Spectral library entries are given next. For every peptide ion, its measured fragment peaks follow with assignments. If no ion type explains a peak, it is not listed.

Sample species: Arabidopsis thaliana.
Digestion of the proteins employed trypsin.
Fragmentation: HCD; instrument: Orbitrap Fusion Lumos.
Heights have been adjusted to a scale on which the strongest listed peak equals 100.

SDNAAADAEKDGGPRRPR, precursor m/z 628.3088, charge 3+
158.0915|4 (y1-NH3)
175.0703|4 (a2)
186.0868|5 (internal NA)
203.0664|24 (b2)
272.1711|8 (y2)
299.1009|7 (b3-H2O)
317.1064|33 (b3)
360.1505|6 (a4)
370.1352|5 (b4-H2O)
371.1184|6 (b4-NH3)
388.1444|25 (b4)
389.7278|7 (y7-NH3++)
398.2374|76 (y7++)
519.7995|6 (y9++)
584.3151|6 (y10++)
610.8336|7 (y11-H2O++)
611.3282|16 (y11-NH3++)
619.8375|54 (y11++)
668.3438|7 (y12-H2O++)
668.8325|11 (y12-NH3++)
677.3491|35 (y12++)
677.8504|38 (y12++ iso1)
703.8677|23 (y13-H2O++)
704.3623|28 (y13-NH3++)
712.8691|75 (y13++)
739.3847|21 (y14-H2O++)
739.8799|41 (y14-NH3++)
748.3884|100 (y14++)
774.9016|6 (y15-H2O++)
775.4013|7 (y15-NH3++)
775.9056|13 (y15-NH3++ iso1)
783.8990|30 (y15++)
795.4758|7 (y7)
840.9287|21 (y16++)
Match confidence: 0.99

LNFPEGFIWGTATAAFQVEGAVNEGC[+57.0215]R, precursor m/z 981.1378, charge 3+
120.0814|48 (Imm-F)
159.0914|10 (Imm-W)
175.1192|14 (y1)
200.1395|7 (a2)
211.1084|9 (b2-NH3)
227.1027|11 (internal PE)
228.1352|51 (b2)
245.1296|6 (internal FP)
276.1353|17 (internal FQ)
284.1252|7 (internal PEG)
335.1499|3 (y2)
347.1725|5 (internal AFQ)
357.1793|6 (internal QVE)
375.2032|19 (b3)
392.1724|27 (y3)
431.1936|15 (internal FPEG)
521.2125|11 (y4)
544.2789|15 (internal PEGFI)
618.2316|9 (y5-NH3)
635.2573|28 (y5)
641.3014|6 (b6-NH3)
658.3270|6 (b6)
730.3580|9 (internal PEGFIW)
734.3254|28 (y6)
787.3770|3 (b7-H2O)
788.3668|12 (b7-NH3)
862.3856|90 (y8)
901.4517|10 (b8-NH3)
918.4701|14 (b8)
973.4175|10 (y9-H2O)
991.4278|100 (y9)
1090.4958|62 (y10)
1104.5505|8 (b9)
1201.5298|16 (y11-NH3)
1218.5575|30 (y11)
1365.6252|27 (y12)
1436.6636|15 (y13)
1507.7087|6 (y14)
1608.7524|6 (y15)
Match confidence: 0.99

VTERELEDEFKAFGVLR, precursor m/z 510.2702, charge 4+
120.0810|32 (Imm-F)
173.1286|14 (a2)
175.1194|14 (y1)
183.1129|2 (b2-H2O)
201.1234|10 (b2)
217.0820|5 (internal ED-CO)
245.0761|6 (internal ED)
271.1762|4 (y2-NH3)
276.1702|9 (internal FK)
288.2042|5 (y2)
347.2100|5 (internal FKA)
395.7505|14 (y7++)
444.2927|30 (y4)
469.2845|12 (y8++)
516.2411|3 (internal TERE)
524.8011|6 (y9-H2O++)
533.8063|4 (y9++)
591.3646|59 (y5)
613.3192|17 (y15+++)
613.6539|21 (y15+++ iso1)
615.3042|11 (b5)
647.0026|57 (y16+++)
662.3989|100 (y6)
728.3947|4 (b6)
790.4935|25 (y7)
937.5656|7 (y8)
Match confidence: 0.99